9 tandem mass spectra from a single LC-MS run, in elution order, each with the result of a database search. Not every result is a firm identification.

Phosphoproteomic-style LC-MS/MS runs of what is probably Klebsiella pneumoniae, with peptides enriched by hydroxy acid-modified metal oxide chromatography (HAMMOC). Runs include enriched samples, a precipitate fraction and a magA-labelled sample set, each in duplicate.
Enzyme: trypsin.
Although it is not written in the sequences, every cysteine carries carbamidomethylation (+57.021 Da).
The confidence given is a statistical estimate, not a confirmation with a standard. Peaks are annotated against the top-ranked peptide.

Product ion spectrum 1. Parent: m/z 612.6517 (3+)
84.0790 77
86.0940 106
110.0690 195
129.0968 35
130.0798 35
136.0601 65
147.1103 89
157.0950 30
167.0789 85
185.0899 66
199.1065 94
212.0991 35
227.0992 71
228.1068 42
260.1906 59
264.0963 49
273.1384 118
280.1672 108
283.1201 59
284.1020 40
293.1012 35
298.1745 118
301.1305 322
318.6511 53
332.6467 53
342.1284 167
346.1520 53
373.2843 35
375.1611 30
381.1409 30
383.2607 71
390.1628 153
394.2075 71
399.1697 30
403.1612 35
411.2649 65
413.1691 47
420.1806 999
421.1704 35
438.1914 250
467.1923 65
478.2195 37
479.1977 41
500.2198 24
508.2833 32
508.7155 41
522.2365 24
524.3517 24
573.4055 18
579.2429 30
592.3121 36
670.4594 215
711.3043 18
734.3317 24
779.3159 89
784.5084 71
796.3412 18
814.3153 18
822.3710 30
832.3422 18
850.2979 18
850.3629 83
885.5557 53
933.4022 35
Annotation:
| m/z | ion |
|---|---|
| 84.0790 | imm. K-NH3 |
| 86.0940 | imm. L/I |
| 110.0690 | imm. H |
| 147.1103 | y1 |
| 157.0950 | internal PS-CO |
| 185.0899 | internal PS |
| 260.1906 | y2 |
| 273.1384 | a2 |
| 280.1672 | internal PSL-H2O |
| 283.1201 | b2-H2O |
| 298.1745 | internal PSL |
| 301.1305 | b2 |
| 332.6467 | b5(2+) |
| 342.1284 | internal PED |
| 373.2843 | y3 |
| 390.1628 | b6(2+) |
| 411.2649 | internal PSLL |
| 413.1691 | internal PEDA |
| 420.1806 | b3-H2O |
| 438.1914 | b3 |
| 467.1923 | b8-H2O(2+) |
| 479.1977 | internal HPED |
| 524.3517 | internal PSLLL |
| 573.4055 | y5 |
| 670.4594 | y6 |
| 779.3159 | b6 |
| 784.5084 | y7 |
| 822.3710 | a7 |
| 832.3422 | b7-H2O |
| 850.3629 | b7 |
| 885.5557 | y8 |
| 933.4022 | b8-H2O |
Proposed peptide: HYHPEDATTNPSLLLK - almost certain
Mass error: +6.5 ppm
Neutral mass: 1834.933 Da

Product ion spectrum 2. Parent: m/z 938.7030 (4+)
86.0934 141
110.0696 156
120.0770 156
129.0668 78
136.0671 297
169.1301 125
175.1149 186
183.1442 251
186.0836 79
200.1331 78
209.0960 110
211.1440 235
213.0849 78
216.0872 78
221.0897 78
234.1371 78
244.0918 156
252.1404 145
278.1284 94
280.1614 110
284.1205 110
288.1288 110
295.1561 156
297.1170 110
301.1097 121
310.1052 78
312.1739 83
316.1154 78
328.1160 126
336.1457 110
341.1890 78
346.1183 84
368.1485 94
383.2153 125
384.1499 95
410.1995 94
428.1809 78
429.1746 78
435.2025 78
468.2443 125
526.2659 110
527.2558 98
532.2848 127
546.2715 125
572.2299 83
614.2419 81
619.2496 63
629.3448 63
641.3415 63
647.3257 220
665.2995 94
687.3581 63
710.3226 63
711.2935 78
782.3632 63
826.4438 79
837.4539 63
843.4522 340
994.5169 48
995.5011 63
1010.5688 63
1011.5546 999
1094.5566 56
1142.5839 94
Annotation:
| m/z | ion |
|---|---|
| 110.0696 | imm. H |
| 175.1149 | y1 |
| 186.0836 | internal GAG |
| 244.0918 | internal AGD |
| 284.1205 | b3 |
| 295.1561 | y2-NH3 |
| 301.1097 | internal GDQ |
| 312.1739 | y2 |
| 328.1160 | internal ETD-H2O |
| 346.1183 | internal ETD |
| 383.2153 | y3 |
| 468.2443 | internal PLEQ |
| 526.2659 | b5 |
| 546.2715 | y4 |
| 647.3257 | y5 |
| 782.3632 | b8 |
| 826.4438 | y7-NH3 |
| 843.4522 | y7 |
| 994.5169 | y9-NH3 |
| 1011.5546 | y9 |
| 1094.5566 | y20-H2O(2+) |
| 1142.5839 | y10 |
Proposed peptide: ADPLEQGAGDQGLM[Oxidation]FGYATNETDVLMPAPVTYAHR - more likely than not or ADPLEQGAGDQGLMFGYATNETDVLM[Oxidation]PAPVTYAHR - less likely
The fragments leave the site open.
Neutral mass: 3750.783 Da

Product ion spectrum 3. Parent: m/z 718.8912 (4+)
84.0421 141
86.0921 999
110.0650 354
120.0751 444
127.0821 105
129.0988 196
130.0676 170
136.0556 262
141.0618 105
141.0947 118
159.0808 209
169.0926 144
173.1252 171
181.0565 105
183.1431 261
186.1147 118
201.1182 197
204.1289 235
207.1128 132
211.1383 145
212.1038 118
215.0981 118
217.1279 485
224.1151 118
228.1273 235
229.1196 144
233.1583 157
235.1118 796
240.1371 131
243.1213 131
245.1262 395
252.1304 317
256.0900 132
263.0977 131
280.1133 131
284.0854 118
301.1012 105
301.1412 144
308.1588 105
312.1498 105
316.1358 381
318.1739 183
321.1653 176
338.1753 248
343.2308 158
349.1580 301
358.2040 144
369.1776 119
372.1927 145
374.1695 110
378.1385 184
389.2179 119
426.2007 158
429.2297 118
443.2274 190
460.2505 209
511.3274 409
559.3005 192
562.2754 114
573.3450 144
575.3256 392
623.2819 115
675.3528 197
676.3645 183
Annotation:
| m/z | ion |
|---|---|
| 84.0421 | imm. E-H2O |
| 129.0988 | y1-H2O |
| 228.1273 | b2 |
| 338.1753 | b6(2+) |
| 343.2308 | y3-CH4SO |
| 389.2179 | y3-H2O |
| 460.2505 | y4-H2O |
| 511.3274 | y5-CH4SO |
| 575.3256 | y5 |
| 675.3528 | b6 |
| 676.3645 | y6 |
Proposed peptide: LNVPHNPIIPFIEGDGIGVDVTPAM[Oxidation]LK - about even
Neutral mass: 2871.536 Da

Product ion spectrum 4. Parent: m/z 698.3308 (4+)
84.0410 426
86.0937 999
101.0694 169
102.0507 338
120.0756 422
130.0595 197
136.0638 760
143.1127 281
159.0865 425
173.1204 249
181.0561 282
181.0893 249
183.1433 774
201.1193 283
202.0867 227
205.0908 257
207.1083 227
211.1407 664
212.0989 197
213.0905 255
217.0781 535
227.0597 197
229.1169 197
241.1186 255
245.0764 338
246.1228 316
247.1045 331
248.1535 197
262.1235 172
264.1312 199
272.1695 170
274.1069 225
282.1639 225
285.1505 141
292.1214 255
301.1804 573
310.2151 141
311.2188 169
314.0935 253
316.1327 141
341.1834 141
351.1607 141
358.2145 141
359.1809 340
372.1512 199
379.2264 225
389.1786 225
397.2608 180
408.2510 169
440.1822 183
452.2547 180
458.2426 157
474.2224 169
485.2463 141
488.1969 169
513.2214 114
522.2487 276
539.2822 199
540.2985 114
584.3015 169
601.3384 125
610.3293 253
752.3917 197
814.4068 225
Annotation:
| m/z | ion |
|---|---|
| 86.0937 | imm. L/I |
| 101.0694 | a1 |
| 248.1535 | y2 |
| 264.1312 | a2 |
| 292.1214 | b2 |
| 310.2151 | internal PIV |
| 358.2145 | y3-H2O |
| 359.1809 | y3-NH3 |
| 372.1512 | b3-NH3 |
| 389.1786 | b3 |
| 485.2463 | b4-NH3 |
| 522.2487 | y4-NH3 |
| 539.2822 | y4 |
| 584.3015 | b5-NH3 |
| 601.3384 | b5 |
| 610.3293 | y5 |
| 814.4068 | y7 |
Proposed peptide: QYPIVSIEDGLDESDWEGFAYQTK - highly likely
Mass error: +8.3 ppm
Neutral mass: 2789.294 Da

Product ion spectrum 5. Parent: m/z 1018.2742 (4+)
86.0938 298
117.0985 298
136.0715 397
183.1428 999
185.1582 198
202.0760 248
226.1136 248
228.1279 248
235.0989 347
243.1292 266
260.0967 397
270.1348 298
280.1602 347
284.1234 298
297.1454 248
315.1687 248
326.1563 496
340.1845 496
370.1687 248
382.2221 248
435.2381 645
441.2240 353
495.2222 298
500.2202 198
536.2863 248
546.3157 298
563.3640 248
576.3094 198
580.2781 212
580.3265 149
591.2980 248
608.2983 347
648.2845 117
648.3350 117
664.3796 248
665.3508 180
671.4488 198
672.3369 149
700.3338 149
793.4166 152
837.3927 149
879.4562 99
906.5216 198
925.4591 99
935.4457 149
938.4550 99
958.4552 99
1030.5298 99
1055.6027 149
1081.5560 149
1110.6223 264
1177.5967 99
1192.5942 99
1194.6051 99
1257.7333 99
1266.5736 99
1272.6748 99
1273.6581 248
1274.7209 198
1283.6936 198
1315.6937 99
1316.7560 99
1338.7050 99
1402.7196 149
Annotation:
| m/z | ion |
|---|---|
| 86.0938 | imm. L/I |
| 260.0967 | b2 |
| 546.3157 | y4-NH3 |
| 664.3796 | y5 |
| 672.3369 | a6 |
| 700.3338 | b6 |
| 793.4166 | y6 |
| 906.5216 | y7 |
| 1110.6223 | y9 |
| 1273.6581 | y10 |
| 1402.7196 | y11 |
Proposed peptide: VCPIETPEGPNIGLINSLSVYAQTNEYGFLETPYRK - about even
Neutral mass: 4069.068 Da

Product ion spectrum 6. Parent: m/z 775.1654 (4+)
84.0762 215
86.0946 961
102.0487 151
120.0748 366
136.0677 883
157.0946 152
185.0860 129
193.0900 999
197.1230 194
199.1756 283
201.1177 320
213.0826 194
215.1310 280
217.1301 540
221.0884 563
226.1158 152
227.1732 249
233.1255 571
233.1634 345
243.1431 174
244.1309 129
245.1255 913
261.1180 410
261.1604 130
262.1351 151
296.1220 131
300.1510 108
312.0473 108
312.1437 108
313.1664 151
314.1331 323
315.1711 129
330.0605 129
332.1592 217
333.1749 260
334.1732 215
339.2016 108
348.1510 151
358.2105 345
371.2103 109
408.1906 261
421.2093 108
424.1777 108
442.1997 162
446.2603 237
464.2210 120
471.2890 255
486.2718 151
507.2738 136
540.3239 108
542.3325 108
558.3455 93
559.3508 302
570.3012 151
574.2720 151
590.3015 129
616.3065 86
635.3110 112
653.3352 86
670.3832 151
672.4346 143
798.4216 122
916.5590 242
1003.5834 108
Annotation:
| m/z | ion |
|---|---|
| 86.0946 | imm. L/I |
| 193.0900 | a2 |
| 221.0884 | b2 |
| 244.1309 | y2-H2O |
| 262.1351 | y2 |
| 296.1220 | internal PDT-H2O |
| 300.1510 | internal AVE |
| 314.1331 | internal PDT |
| 315.1711 | y3-H2O |
| 332.1592 | internal SPF |
| 333.1749 | y3 |
| 334.1732 | b3 |
| 348.1510 | internal SPY |
| 358.2105 | internal PFI |
| 408.1906 | internal PYF |
| 421.2093 | b4 |
| 442.1997 | internal PDTGA |
| 446.2603 | y4 |
| 471.2890 | internal PFIL |
| 542.3325 | y5-NH3 |
| 559.3508 | y5 |
| 635.3110 | internal PYFIN |
| 672.4346 | y6 |
| 916.5590 | y8 |
| 1003.5834 | y9 |
Proposed peptide: GYLSPYFINKPDTGAVELESPFILLADK - highly likely
Mass error: +8.6 ppm
Neutral mass: 3096.632 Da

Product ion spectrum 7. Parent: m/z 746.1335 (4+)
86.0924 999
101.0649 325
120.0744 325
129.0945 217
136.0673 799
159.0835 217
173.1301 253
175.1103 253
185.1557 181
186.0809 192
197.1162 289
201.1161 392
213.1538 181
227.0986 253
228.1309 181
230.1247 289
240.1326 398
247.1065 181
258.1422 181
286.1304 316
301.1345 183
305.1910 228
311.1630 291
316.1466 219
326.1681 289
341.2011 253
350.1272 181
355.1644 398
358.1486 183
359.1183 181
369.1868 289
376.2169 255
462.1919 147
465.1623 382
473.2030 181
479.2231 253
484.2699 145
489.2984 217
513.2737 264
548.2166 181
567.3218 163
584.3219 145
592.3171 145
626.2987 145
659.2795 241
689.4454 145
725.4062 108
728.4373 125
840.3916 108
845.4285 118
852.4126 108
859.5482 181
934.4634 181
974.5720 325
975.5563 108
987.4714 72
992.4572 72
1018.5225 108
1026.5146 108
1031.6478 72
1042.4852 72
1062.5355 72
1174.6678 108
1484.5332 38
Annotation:
| m/z | ion |
|---|---|
| 213.1538 | b2 |
| 305.1910 | y3 |
| 376.2169 | y4 |
| 489.2984 | y5 |
| 513.2737 | b5 |
| 689.4454 | y7 |
| 728.4373 | y8-H2O |
| 859.5482 | y9 |
| 974.5720 | y10 |
| 1174.6678 | y12 |
Proposed peptide: IVQGDVPEVM[Oxidation]ADCTIYSLDIGSLLAGTK - about even or IVQGDVPEVM[Oxidation]ADCTLYSLDIGSLLAGTK - about even
Mass alone cannot separate the I and L versions.
Neutral mass: 2980.505 Da

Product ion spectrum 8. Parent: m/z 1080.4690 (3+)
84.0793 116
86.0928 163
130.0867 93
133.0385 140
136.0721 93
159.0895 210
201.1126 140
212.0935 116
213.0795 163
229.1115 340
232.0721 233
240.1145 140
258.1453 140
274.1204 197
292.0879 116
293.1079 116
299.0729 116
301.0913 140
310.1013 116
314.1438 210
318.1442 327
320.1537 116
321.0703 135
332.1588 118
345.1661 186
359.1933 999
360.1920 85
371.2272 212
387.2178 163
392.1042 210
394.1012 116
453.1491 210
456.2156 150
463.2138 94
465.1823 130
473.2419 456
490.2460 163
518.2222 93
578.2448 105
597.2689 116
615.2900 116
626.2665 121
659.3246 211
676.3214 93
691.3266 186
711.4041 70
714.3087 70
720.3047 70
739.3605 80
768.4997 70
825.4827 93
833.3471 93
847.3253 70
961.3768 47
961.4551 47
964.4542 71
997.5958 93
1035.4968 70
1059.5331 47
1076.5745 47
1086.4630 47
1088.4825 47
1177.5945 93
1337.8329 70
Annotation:
| m/z | ion |
|---|---|
| 84.0793 | imm. K-NH3 |
| 130.0867 | y1-NH3 |
| 159.0895 | imm. W |
| 229.1115 | b2 |
| 258.1453 | a3 |
| 332.1588 | internal PSF |
| 345.1661 | internal LCA |
| 359.1933 | y3 |
| 360.1920 | y3 iso1 |
| 392.1042 | internal CAC |
| 453.1491 | internal YEC |
| 456.2156 | y4-NH3 |
| 473.2419 | y4 |
| 659.3246 | y5 |
| 691.3266 | b6 |
| 833.3471 | b7-H2O |
| 964.4542 | b8 |
| 1059.5331 | b9-H2O |
Proposed peptide: LDGLYECILCACCSTSCPSFWWNPDK - about even
Neutral mass: 3238.385 Da

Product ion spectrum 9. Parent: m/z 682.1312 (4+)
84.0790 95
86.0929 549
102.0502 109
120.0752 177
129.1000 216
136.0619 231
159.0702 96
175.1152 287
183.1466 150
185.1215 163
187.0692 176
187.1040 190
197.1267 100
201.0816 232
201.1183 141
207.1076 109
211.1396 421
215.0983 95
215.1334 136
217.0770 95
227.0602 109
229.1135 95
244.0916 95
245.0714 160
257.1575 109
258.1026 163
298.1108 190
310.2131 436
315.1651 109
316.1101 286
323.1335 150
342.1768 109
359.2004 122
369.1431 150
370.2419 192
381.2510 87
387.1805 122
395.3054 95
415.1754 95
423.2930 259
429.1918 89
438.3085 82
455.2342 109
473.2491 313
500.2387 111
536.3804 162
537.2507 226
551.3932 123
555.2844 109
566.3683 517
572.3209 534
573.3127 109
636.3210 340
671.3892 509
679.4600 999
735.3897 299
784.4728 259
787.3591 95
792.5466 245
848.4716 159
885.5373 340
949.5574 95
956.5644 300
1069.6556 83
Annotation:
| m/z | ion |
|---|---|
| 84.0790 | imm. K-NH3 |
| 175.1152 | y1 |
| 257.1575 | b3 |
| 310.2131 | internal PLV |
| 315.1651 | internal VNT |
| 359.2004 | y6-H2O(2+) |
| 423.2930 | b9-H2O(2+) |
| 438.3085 | internal KPLV |
| 473.2491 | y4-CH4SO |
| 536.3804 | internal PLVII |
| 537.2507 | y4 |
| 566.3683 | b6 |
| 572.3209 | y5-CH4SO |
| 636.3210 | y5 |
| 671.3892 | y6-CH4SO |
| 679.4600 | b7 |
| 735.3897 | y6 |
| 784.4728 | y7-CH4SO |
| 792.5466 | b8 |
| 848.4716 | y7 |
| 956.5644 | y9-CH4SO |
| 1069.6556 | y10-CH4SO |
Proposed peptide: AGKPLVIIAEDVEGEALATLVVNTM[Oxidation]R - highly likely
Mass error: +8.3 ppm
Neutral mass: 2724.496 Da